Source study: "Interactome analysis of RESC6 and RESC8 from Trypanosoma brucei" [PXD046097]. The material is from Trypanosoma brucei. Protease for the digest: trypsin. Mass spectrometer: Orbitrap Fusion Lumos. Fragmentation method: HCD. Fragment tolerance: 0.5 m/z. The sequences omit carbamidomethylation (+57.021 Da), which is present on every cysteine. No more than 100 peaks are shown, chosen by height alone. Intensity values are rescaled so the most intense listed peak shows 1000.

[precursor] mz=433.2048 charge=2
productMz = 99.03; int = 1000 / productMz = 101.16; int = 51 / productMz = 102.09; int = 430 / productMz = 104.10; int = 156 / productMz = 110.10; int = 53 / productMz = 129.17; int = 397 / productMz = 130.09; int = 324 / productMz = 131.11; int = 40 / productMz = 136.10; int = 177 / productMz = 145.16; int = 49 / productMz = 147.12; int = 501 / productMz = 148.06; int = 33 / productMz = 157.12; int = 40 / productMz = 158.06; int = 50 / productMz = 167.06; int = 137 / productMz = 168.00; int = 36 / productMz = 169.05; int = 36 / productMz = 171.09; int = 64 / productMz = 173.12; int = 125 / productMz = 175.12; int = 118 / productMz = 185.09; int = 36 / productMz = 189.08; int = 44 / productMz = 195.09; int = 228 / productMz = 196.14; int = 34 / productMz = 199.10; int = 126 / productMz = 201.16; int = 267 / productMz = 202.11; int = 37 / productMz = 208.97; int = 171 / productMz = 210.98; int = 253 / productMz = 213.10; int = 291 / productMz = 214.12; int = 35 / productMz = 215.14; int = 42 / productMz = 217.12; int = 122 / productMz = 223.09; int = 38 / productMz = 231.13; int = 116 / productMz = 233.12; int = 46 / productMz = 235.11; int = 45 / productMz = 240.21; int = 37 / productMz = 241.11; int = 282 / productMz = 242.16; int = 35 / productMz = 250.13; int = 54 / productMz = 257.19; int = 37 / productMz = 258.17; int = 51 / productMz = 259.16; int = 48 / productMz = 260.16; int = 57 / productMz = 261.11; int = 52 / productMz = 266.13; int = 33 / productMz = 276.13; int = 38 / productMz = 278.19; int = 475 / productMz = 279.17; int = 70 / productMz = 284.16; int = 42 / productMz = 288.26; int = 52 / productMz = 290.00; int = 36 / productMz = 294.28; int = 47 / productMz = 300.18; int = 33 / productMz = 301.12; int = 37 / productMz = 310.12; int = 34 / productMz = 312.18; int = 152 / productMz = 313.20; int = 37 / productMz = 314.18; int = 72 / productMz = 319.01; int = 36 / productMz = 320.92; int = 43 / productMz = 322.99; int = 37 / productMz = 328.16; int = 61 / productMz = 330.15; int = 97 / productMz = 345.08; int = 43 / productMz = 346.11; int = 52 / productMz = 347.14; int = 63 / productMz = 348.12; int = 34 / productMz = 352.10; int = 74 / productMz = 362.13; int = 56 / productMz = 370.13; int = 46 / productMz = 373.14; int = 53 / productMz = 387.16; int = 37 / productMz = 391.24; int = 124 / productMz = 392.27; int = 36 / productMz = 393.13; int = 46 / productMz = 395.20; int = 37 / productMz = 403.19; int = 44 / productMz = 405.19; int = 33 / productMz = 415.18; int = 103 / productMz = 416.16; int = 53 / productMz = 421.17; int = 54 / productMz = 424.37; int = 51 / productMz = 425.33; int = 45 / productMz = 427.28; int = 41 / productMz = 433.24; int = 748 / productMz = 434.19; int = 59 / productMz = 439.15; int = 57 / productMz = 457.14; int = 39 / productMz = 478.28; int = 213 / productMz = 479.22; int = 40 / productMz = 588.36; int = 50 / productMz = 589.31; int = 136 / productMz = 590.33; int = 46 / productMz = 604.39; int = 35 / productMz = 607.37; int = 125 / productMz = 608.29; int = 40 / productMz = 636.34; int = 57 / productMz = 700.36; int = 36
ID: EEESLMK
Posterior probability: 0.99
Modified residues: none; Theoretical neutral mass: 864.3899 Da; Protein: Uncharacterized protein (Tb10.26.0630, Q389K6); Protein positions: 811-817; Precursor neutral mass: 864.395 Da; Order not shown by the fragments: none
Matched peaks: a1+ at 102.09; M immonium at 104.10; y1-H2O+ at 129.17; y1+ at 147.12; a2+ at 231.13; b2-H2O+ at 241.11; y2-H2O+ at 260.16; y2+ at 278.19; b3-H2O+ at 370.13; y3+ at 391.24; y3+ isotope at 392.27; b4-H2O+ at 457.14; y4+ at 478.28; y4+ isotope at 479.22; y5-H2O+ at 589.31; y5+ at 607.37; y5+ isotope at 608.29